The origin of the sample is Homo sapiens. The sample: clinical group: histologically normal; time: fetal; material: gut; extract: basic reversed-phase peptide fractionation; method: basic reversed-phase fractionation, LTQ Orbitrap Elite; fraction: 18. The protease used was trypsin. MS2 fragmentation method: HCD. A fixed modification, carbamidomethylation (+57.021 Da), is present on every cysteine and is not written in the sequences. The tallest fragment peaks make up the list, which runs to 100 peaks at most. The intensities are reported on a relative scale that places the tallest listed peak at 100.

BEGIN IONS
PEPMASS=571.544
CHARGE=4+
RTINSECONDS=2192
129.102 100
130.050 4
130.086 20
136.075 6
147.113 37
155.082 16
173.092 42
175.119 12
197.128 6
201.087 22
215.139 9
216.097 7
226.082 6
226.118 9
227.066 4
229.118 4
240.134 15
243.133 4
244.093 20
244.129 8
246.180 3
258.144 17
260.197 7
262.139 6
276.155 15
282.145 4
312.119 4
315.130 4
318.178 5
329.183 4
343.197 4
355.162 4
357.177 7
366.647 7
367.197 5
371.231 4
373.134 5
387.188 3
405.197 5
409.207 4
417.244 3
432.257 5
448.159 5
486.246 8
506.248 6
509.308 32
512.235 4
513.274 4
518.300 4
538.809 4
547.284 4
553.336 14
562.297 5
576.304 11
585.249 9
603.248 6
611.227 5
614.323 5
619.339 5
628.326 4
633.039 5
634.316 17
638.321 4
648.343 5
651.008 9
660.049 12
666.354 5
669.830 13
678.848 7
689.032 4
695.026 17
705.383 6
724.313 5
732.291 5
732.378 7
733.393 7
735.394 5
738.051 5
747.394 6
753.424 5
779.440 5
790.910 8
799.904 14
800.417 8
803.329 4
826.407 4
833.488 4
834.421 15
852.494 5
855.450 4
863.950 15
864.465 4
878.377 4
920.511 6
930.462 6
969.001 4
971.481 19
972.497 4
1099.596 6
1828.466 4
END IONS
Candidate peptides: {"AENELKELEQKHSQLTEEK": "99%"}
PTMs: none
Calculated mass: 2282.1390 Da
Bond coverage: 18 of 18
Protein: Myosin-11 (MYH11, P35749)
Position in protein: 871-889
Protein's organism: Homo sapiens
Precursor neutral mass: 2282.147 Da
Order not shown by the fragments: none
Peak identities: 129.102: y1-H2O; 130.086: y1-NH3; 147.113: y1; 173.092: a2; 201.087: b2; 258.144: y2-H2O; 276.155: y2; 315.130: b3; 329.183: int SQL; 343.197: int QLT; 357.177: int NEL; 367.197: y9+++; 371.231: int ELK; 373.134: int ENE; 387.188: y3-H2O; 405.197: y3; 409.207: y7-NH3++; 486.246: y8++; 506.248: y4; 576.304: y14+++; 614.323: y10++; 619.339: y5; 669.830: y11-H2O++; 678.848: y11++; 695.026: y17+++; 735.394: y12++; 738.051: y18+++; 747.394: y6; 790.910: y13-H2O++; 799.904: y13++; 834.421: y7; 855.450: y14-NH3++; 863.950: y14++; 920.511: y15++; 971.481: y8; 1099.596: y9